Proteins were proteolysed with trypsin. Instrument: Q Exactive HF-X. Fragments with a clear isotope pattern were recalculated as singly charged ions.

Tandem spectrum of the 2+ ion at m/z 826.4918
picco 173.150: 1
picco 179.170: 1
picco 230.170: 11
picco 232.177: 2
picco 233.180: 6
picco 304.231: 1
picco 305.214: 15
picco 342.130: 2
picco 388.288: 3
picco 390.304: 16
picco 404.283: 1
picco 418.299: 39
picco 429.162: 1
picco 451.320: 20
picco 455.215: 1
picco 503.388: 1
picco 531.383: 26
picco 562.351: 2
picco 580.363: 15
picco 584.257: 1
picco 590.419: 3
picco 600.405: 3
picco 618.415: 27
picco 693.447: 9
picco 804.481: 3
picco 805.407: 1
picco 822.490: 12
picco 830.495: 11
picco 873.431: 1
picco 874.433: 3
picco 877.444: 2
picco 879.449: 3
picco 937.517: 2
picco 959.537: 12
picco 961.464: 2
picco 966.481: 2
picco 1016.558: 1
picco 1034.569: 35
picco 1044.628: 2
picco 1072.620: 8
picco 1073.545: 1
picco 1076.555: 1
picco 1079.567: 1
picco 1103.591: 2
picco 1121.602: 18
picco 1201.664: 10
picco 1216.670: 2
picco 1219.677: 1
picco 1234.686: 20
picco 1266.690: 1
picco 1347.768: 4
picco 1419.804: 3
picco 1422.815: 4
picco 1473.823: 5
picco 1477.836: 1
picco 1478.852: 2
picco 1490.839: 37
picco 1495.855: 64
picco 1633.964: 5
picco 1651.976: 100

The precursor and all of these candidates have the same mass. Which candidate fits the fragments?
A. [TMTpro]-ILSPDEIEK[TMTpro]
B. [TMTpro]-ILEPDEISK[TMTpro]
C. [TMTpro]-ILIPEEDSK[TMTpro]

(A)
Matched b and y ions per candidate: 15 for A, 6 for B and 6 for C.

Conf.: 99%
Fragment annotation:
305.214	intact tag
342.130	int(PDE)
390.304	a1
418.299	b1
429.162	int(SPDE)
451.320	y1
455.215	int(PDEI)
503.388	a2
531.383	b2
562.351	y2-H2O
580.363	y2
584.257	int(PDEIE)
590.419	a3
600.405	b3-H2O
618.415	b3
693.447	y3
804.481	y4-H2O
822.490	y4
830.495	b5
937.517	y5
959.537	b6
1016.558	y6-H2O
1034.569	y6
1044.628	a7
1072.620	b7
1103.591	y7-H2O
1121.602	y7
1201.664	b8
1216.670	y8-H2O
1234.686	y8
1651.976	p